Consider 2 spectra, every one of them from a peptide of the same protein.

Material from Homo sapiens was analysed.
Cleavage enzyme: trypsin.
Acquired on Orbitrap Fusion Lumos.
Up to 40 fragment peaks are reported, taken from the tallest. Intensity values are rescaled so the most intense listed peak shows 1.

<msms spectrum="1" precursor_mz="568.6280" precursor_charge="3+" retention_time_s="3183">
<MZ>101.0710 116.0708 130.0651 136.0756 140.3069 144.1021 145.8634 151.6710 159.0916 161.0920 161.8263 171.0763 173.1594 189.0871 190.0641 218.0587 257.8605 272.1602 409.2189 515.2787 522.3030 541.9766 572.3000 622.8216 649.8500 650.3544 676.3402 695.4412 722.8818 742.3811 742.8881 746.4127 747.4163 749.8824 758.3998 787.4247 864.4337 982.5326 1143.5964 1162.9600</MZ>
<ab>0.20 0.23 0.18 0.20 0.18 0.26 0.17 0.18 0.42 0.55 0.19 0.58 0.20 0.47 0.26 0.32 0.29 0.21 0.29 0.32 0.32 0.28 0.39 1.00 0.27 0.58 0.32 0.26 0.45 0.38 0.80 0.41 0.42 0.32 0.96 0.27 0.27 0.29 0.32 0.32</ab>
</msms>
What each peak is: 101.0710 [immonium Q], 136.0756 [immonium Y], 161.0920 [a2], 171.0763 [b2-18], 189.0871 [b2], 272.1602 [int(ASL)], 409.2189 [y3], 515.2787 [y8^2+], 522.3030 [y4], 572.3000 [y9^2+], 622.8216 [y10^2+], 722.8818 [y12^2+], 749.8824 [y13-17^2+], 758.3998 [y13^2+], 787.4247 [y6], 1143.5964 [y9]
Candidates:
1. STASLTNLEHQIYAR [0.99]

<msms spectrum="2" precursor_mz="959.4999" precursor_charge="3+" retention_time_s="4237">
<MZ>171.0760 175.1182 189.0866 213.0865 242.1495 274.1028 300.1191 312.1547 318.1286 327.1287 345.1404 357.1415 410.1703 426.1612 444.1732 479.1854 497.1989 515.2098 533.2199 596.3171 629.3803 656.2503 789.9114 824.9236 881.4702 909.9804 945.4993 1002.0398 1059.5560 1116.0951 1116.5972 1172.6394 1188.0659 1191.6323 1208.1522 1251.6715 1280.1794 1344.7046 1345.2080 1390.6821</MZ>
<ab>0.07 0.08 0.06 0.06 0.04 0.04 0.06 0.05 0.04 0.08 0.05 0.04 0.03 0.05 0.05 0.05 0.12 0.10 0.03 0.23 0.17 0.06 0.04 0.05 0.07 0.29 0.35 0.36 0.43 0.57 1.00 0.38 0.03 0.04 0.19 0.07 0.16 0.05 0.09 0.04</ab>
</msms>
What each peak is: 171.0760 [b2-18], 175.1182 [y1], 189.0866 [b2], 242.1495 [int(IAG)], 274.1028 [int(EGS)], 300.1191 [b3-18], 318.1286 [b3], 345.1404 [int(EGSA)], 357.1415 [b4-18], 444.1732 [b5-18], 515.2098 [b6-18], 533.2199 [b6], 596.3171 [y9^2+], 629.3803 [y5], 824.9236 [y14^2+], 881.4702 [y15^2+], 909.9804 [y16^2+], 945.4993 [y17^2+], 1002.0398 [y18^2+], 1059.5560 [y19^2+], 1116.0951 [y20^2+], 1116.5972 [y20^2+ isotope], 1172.6394 [y21^2+], 1191.6323 [y9], 1208.1522 [y22^2+], 1251.6715 [y23^2+], 1280.1794 [y24^2+], 1344.7046 [y25^2+], 1345.2080 [y25^2+ isotope], 1390.6821 [y11-17]
Candidates:
1. STEGSAILDIAGLAAVTDNRYEPLMLR [0.99]

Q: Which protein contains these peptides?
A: Intermembrane lipid transfer protein VPS13D (VPS13D, Q5THJ4).